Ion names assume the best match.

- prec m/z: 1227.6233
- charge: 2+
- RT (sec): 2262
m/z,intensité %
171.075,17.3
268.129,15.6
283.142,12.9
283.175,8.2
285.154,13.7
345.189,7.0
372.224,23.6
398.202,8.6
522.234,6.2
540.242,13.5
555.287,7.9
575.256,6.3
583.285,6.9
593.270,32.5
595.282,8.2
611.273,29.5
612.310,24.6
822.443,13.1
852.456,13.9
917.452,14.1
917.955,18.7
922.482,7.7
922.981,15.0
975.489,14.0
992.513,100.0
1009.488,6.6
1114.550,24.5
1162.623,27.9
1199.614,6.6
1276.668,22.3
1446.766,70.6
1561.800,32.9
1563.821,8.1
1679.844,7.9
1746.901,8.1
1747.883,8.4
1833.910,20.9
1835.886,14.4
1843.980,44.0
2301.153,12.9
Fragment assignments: y3 345.19; y5 555.29; y6 612.31; y8 822.44; y10 992.51; y12 1162.62; y13 1276.67; y15 1446.77; y16 1561.80; y18 1746.90; y19 1843.98; y19^2+ 922.48; b3 268.13; b7 540.24; b8 611.27; y6-NH3 595.28; y10-NH3 975.49; b7-H2O 522.23; b8-H2O 593.27; a8 583.29; int. P(ox)G 171.08; int. GAPG 283.14; int. PGK 283.18; int. GLN 285.15; int. PGKD 398.20; y19^2+ M+1 922.98
Suggested sequence: GPP(ox)GSAGAPGKDGLNGLP(ox)GPIGPP(ox)GP(ox)R 0.50; GP(ox)PGSAGAPGKDGLNGLP(ox)GPIGPP(ox)GP(ox)R 0.15
Positional isomers that this scan does not fully resolve.
Neutral mass: 2453.232 Da

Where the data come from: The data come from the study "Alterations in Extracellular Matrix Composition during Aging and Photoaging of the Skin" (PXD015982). Source species: Homo sapiens. Recorded for this sample: material: skin, hip; extract: insoluble ECM fraction (CNBr digest). The protein sample was treated with trypsin for digestion. Spectra were acquired on LTQ Orbitrap Velos.